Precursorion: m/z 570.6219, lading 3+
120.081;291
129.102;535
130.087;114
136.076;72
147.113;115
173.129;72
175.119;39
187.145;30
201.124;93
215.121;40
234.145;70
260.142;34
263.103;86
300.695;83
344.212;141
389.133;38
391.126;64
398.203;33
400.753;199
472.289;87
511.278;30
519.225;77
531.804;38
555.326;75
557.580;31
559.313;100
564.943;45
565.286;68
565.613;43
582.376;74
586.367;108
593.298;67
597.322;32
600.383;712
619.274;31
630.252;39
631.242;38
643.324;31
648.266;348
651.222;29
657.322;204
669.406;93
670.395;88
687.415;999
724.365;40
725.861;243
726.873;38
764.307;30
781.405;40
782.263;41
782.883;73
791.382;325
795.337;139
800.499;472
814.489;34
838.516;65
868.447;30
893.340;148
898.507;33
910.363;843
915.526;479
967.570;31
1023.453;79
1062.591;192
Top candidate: KMGSDEFDISPRISK
ID confidence: 0.99
Protein's organism: Homo sapiens
Observed mass: 1708.844 Da
Residues the ladder does not order: G3-D5, P11-I13
Fragment ions: 687.415 -> y6 | 910.363 -> b8 | 600.383 -> y5 | 129.102 -> y1-H2O | 915.526 -> y8 | 800.499 -> y7 | 648.266 -> b6 | 791.382 -> y14++ | 120.081 -> imm(F) | 725.861 -> y13++ | 400.753 -> y7++ | 1062.591 -> y9 | 893.340 -> b8-NH3 | 344.212 -> y6++ | 795.337 -> b7 | 147.113 -> y1 | 130.087 -> y1-NH3 | 201.124 -> internal IS | 669.406 -> y6-H2O | 670.395 -> y6-NH3 | 263.103 -> internal FD | 300.695 -> y5++ | 1023.453 -> b9 | 519.225 -> b5 | 582.376 -> y5-H2O | 173.129 -> internal IS-CO | 234.145 -> y2 | 391.126 -> internal MGSD | 564.943 -> p-NH3+++ | 630.252 -> b6-H2O | 631.242 -> b6-NH3 | 389.133 -> internal GSDE | 531.804 -> y9++ | 260.142 -> b2 | 898.507 -> y8-NH3

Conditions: The sample was taken from Homo sapiens. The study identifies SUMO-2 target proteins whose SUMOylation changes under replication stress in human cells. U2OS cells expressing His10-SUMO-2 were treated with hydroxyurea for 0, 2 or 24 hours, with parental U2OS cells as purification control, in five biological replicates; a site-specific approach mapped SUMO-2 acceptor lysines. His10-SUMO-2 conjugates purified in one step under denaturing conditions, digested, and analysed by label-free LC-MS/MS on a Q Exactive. The sample: strain: U2OS; treatment: hydroxyurea; time: 2 h; extract: His10-SUMO-2 conjugate purification (denaturing). Proteolytic enzyme: trypsin. Fragmentation = HCD.